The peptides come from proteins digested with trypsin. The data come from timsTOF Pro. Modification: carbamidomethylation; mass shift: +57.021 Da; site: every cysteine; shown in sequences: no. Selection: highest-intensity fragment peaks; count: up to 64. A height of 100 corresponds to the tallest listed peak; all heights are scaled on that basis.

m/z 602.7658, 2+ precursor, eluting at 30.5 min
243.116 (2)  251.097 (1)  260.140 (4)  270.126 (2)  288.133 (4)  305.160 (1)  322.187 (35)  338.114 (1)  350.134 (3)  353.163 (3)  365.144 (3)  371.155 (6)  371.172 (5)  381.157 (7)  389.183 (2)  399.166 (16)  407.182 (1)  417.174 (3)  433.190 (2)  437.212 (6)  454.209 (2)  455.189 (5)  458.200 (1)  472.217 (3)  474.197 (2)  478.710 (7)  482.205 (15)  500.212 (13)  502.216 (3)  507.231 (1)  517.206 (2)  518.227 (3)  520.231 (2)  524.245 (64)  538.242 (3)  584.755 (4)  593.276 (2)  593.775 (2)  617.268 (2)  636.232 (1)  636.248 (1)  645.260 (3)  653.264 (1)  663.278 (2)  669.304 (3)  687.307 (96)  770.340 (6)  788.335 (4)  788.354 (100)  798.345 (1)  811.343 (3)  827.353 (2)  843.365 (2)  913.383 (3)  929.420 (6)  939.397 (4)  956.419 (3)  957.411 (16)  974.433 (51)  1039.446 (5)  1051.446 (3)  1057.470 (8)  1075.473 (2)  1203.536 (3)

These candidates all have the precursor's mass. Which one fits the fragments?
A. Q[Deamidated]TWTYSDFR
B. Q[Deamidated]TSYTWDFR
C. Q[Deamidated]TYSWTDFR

Select A (Q[Deamidated]TWTYSDFR). Matched ions (b and y): 10 for A, 5 for B and 5 for C.

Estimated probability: 0.99
Ions assigned: 322.19 [y2] | 437.21 [y3] | 524.25 [y4] | 687.31 [y5] | 788.35 [y6] | 974.43 [y7] | 1075.47 [y8] | 538.24 [y8++] | 417.17 [b3] | 518.23 [b4] | 305.16 [y2-NH3] | 669.30 [y5-H2O] | 770.34 [y6-H2O] | 956.42 [y7-H2O] | 957.41 [y7-NH3] | 478.71 [y7-H2O++] | 1057.47 [y8-H2O] | 399.17 [b3-H2O] | 500.21 [b4-H2O] | 663.28 [b5-H2O] | 389.18 [a3] | 260.14 [TW-CO internal] | 288.13 [TW internal] | 350.13 [SDF internal]